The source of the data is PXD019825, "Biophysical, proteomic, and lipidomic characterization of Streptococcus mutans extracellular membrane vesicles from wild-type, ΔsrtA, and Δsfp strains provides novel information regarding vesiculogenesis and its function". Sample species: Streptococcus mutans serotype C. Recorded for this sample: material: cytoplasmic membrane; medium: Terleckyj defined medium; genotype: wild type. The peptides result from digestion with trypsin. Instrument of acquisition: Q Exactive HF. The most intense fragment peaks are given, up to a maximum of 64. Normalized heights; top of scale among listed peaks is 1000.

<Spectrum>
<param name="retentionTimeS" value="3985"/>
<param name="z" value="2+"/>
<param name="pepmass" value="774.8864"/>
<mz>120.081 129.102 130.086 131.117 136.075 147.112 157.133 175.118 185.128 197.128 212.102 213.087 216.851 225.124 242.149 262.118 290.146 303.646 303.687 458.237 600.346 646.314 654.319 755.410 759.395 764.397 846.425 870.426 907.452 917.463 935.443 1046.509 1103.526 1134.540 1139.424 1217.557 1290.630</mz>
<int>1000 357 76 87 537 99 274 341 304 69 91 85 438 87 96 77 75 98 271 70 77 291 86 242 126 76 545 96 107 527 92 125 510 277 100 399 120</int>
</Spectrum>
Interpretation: IAFNGEASINEIDR (firm)
Formula: C66H105N19O24
Calculated monoisotopic mass: 1547.7580 Da
Precursor error: +0.2 ppm
Matched intensity: 55%
Bond coverage: 10 of 13
Source protein: Glycerol dehydrogenase (IGS65_005450, A0AAX1K524)
Position in protein: 61-74
Species: Streptococcus mutans
Order taken from the database: I1-A2, N10-I12
Peak assignments:
* 120.081 = immonium F
* 846.425 = y7
* 917.463 = y8
* 1103.526 = y10
* 1217.557 = y11
* 175.118 = y1
* 185.128 = b2
* 646.314 = y5
* 157.133 = a2
* 759.395 = y6
* 1046.509 = y9
* 262.118 = int. FN
* 290.146 = y2